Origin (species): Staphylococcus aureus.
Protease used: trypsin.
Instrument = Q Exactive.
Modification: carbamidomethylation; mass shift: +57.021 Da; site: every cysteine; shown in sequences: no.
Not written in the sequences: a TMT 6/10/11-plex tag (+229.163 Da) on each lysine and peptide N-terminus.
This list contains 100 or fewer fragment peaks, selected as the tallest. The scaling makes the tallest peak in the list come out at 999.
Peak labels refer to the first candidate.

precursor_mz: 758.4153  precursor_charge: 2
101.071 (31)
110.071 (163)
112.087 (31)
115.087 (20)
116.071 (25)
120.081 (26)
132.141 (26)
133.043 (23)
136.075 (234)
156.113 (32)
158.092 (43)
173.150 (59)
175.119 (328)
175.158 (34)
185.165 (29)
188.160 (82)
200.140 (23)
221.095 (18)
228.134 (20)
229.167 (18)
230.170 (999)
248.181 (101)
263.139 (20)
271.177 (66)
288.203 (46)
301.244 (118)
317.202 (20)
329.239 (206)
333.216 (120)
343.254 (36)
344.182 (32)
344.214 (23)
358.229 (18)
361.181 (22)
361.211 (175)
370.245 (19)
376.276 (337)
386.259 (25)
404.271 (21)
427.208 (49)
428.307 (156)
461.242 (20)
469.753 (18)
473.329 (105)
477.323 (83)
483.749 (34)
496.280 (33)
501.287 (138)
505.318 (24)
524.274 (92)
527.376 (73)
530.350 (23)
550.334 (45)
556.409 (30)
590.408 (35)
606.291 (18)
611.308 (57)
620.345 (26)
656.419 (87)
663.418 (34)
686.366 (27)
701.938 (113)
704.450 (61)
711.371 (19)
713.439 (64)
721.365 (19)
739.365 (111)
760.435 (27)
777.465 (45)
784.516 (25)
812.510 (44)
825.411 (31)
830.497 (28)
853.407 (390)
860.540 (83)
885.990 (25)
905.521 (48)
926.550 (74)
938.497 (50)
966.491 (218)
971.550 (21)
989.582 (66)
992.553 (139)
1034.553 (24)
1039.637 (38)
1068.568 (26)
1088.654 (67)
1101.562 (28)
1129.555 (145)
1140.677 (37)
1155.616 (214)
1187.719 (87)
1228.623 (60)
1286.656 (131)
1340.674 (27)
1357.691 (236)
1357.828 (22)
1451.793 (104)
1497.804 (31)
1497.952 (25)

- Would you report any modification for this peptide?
  Negative.

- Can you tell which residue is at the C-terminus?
  Arginine, symbol R.

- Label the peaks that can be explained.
  175.12 y1 +R, 288.20 y2 +I, 550.33 y4 +YV, 663.42 y5 +I, 777.47 y6 +N, 905.52 y7 +Q, 992.55 y8 +S, 1155.62 y9 +Y, 361.21 b1 +M, 524.27 b2 +Y, 611.31 b3 +S, 739.37 b4 +Q, 853.41 b5 +N, 966.49 b6 +I, 1129.56 b7 +Y, 1228.62 b8 +V, 158.09 y1-NH3, 271.18 y2-NH3, 370.25 y3-NH3, 760.44 y6-NH3, 333.22 a1, 496.28 a2, 711.37 a4, 825.41 a5, 938.50 a6, 1101.56 a7, 101.07 Imm-Q, 112.09 Imm-R-NH3, 136.08 Imm-Y, 230.17 whole tag

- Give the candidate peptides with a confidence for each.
  MYSQNIYVIR
How sure: 0.99
Lower-ranked matches: none close

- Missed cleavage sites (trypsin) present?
  No missed sites.

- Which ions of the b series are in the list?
  b1, b2, b3, b4, b5, b6, b7 and b8.